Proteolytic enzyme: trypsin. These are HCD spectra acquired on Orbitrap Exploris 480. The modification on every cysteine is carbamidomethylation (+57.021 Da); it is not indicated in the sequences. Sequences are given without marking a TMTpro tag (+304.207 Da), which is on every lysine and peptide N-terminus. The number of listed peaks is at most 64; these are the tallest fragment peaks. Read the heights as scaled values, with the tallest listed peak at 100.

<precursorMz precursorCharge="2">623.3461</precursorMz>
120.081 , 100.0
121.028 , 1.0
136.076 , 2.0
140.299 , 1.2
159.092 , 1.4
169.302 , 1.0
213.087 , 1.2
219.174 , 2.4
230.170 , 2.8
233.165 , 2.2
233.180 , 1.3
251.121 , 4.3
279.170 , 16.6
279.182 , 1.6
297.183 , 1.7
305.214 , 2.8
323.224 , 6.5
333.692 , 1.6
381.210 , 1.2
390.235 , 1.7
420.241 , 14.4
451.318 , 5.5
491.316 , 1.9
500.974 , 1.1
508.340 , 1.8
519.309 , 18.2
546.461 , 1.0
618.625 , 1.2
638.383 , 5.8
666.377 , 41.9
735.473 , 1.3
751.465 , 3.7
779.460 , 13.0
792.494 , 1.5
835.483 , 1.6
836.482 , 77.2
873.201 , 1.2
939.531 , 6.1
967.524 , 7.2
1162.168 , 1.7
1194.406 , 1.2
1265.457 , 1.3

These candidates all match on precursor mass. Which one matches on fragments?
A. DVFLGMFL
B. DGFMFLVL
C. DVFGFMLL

The answer is DVFLGMFL, option A. Ion matches (b and y): 7 for A, 2 for B and 3 for C.

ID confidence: secure
Peak assignments:
Imm-F	120.081
y2	279.170
whole tag	305.214
b1	420.241
a2	491.316
b2	519.309
a3	638.383
b3	666.377
a4	751.465
b4	779.460
b5	836.482
a6	939.531
b6	967.524